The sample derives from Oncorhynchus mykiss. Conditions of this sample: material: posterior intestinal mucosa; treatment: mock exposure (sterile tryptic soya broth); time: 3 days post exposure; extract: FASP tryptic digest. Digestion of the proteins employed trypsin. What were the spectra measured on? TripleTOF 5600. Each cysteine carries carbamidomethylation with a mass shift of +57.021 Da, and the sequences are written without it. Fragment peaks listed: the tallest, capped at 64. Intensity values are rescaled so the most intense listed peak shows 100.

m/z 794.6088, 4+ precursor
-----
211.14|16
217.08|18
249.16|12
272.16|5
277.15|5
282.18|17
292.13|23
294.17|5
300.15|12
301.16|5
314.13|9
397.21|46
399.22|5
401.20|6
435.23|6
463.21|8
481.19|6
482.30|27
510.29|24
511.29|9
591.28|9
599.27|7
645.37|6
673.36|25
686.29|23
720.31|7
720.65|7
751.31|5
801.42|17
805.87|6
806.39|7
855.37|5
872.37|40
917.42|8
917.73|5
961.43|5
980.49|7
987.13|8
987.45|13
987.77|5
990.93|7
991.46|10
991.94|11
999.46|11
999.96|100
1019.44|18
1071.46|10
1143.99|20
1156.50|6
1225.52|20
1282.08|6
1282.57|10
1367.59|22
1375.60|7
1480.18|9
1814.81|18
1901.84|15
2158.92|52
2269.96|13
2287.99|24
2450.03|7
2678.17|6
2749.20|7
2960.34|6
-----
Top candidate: SEPIADLYQCPSGFSRPNHFWSTCYR
Probability correct: 99%
Other possibilities: none found
Molecular formula: C141H199N39O42S2; Precursor error: -0.5 ppm; Explained intensity: 75%; Bonds covered: 18 of 25; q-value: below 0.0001; From protein: C-type lectin domain-containing protein (GSONMT00064360001, A0A060W1N4); Taxon: Oncorhynchus mykiss; Observed mass: 3174.406 Da; Residues whose order the peaks leave open: S1-E2, A5-D6, G13-F14, S15-R16, P17-N18, C24-R26
What each peak is: 211.14 [internal PI], 217.08 [b2], 249.16 [internal LY-CO], 277.15 [internal LY], 282.18 [internal PIA], 292.13 [internal YQ], 300.15 [internal IAD], 314.13 [b3], 397.21 [internal PIAD], 463.21 [internal ADLY], 481.19 [y3-NH3], 510.29 [internal PIADL], 599.27 [y4], 673.36 [internal PIADLY], 686.29 [y5], 720.31 [y17^3+], 805.87 [y12^2+], 872.37 [y6], 987.13 [y24^3+], 990.93 [y16-H2O^2+], 991.46 [y16-NH3^2+], 999.46 [b9-H2O], 999.96 [y16^2+], 1019.44 [y7], 1071.46 [y17-NH3^2+], 1143.99 [y18^2+], 1156.50 [y8], 1225.52 [y19^2+], 1282.08 [y20^2+], 1367.59 [y10], 1480.18 [y24^2+], 1814.81 [y14], 1901.84 [y15], 2158.92 [y17], 2269.96 [y18-NH3], 2450.03 [y19], 2678.17 [b23], 2749.20 [y22]